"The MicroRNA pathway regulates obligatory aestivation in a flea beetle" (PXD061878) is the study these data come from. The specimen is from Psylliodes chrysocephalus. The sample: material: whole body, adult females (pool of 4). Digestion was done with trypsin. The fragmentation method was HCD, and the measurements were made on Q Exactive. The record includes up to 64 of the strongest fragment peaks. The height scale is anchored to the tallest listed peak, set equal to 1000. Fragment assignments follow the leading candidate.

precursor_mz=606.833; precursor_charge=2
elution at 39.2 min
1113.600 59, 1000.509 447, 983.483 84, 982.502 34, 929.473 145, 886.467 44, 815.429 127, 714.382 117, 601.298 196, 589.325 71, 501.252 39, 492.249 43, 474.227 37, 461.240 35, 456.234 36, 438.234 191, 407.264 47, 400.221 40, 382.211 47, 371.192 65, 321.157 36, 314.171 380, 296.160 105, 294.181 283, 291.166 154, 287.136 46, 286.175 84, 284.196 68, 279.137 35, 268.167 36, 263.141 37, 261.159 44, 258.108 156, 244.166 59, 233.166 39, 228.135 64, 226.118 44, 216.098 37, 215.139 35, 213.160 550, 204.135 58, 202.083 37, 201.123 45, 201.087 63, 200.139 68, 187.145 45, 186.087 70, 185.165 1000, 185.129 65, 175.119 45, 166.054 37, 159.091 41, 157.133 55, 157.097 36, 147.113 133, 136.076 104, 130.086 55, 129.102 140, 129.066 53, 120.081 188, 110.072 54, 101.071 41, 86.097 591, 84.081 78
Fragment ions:
| m/z | ion |
|---|---|
| 147.113 | y1 +K |
| 204.135 | y2 +G |
| 291.166 | y3 +S |
| 438.234 | y4 +F |
| 601.298 | y5 +Y |
| 714.382 | y6 +L |
| 815.429 | y7 +T |
| 929.473 | y8 +N |
| 1000.509 | y9 +A |
| 1113.600 | y10 +L |
| 213.160 | b2 +VL |
| 284.196 | b3 +A |
| 129.102 | y1-H2O |
| 130.086 | y1-NH3 |
| 456.234 | y8-H2O²⁺ |
| 982.502 | y9-H2O |
| 983.483 | y9-NH3 |
| 492.249 | y9-NH3²⁺ |
| 185.165 | a2 |
| 157.133 | int. LA-CO |
| 185.129 | int. LA |
| 186.087 | int. AN |
| 187.145 | int. TL-CO |
| 215.139 | int. TL |
| 216.098 | int. NT |
| 287.136 | int. ANT |
| 400.221 | int. LANT |
| 84.081 | immonium K-NH3 |
| 86.097 | immonium L/I |
| 120.081 | immonium F |
| 136.076 | immonium Y |
Interpretation: VLANTLYFSGK (secure)
Modifications: none | Formula: C57H89N13O16 | Calculated monoisotopic mass: 1211.6550 Da | Matched intensity: 68% | Observed mass: 1211.651 Da | Cleavage: one end was not made by the enzyme